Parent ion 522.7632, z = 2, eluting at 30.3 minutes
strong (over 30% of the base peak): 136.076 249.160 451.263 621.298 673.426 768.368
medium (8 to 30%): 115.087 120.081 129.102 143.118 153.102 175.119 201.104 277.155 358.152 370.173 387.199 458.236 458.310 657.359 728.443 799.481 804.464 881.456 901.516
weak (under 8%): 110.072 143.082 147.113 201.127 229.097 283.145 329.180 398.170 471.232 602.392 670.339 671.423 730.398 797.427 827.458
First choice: YLFYAPDR
P(correct): 99%
PTMs: none; Elemental formula: C51H69N11O13; Precursor error: +4.0 ppm; Matched intensity: 55%; Protein: DUF885 domain-containing protein (Celly_0996, F0RE63); Protein positions: 364-371; Species: Cellulophaga lytica; Measured neutral mass: 1043.512 Da; Order not shown by the fragments: P6-D7
Explained peaks: 175.119 y1; 387.199 y3; 458.236 y4; 621.298 y5; 768.368 y6; 881.456 y7; 277.155 b2; 370.173 y3-17; 249.160 a2; 120.081 immonium F; 136.076 immonium Y

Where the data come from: The study covers Cellulophaga lytica and Pseudosulfitobacter pseudonitzschiae. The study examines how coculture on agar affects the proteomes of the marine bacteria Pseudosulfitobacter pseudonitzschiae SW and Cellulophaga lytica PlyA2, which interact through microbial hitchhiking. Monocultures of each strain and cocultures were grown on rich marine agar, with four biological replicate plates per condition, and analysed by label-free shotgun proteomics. The protease used was trypsin. Note that the data were acquired on Orbitrap Exploris 480 with HCD fragmentation.